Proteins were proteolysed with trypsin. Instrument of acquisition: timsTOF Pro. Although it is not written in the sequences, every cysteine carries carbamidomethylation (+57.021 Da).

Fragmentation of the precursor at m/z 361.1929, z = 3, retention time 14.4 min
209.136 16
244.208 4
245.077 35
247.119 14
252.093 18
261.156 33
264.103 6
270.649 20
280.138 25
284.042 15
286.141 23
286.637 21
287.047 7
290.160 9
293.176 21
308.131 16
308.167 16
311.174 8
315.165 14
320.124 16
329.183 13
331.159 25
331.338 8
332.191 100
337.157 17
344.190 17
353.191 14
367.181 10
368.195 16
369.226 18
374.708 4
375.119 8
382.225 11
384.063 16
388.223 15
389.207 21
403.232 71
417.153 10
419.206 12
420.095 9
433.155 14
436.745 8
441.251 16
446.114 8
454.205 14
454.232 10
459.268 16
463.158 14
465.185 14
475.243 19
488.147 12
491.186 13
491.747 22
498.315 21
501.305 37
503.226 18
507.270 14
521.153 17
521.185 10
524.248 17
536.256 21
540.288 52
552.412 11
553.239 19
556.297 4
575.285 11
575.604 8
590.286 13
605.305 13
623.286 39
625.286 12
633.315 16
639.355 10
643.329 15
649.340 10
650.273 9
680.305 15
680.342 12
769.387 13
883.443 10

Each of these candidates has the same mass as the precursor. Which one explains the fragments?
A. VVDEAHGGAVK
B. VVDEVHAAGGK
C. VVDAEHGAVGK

Best fit: B

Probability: 0.99
Fragment matches: {"y3": 261.156, "y6^2+": 270.649, "int. HAA": 280.138, "y4-NH3": 315.165, "y4": 332.191, "y5": 403.232, "y10^2+": 491.747, "y6": 540.288, "y7": 639.355, "y9": 883.443}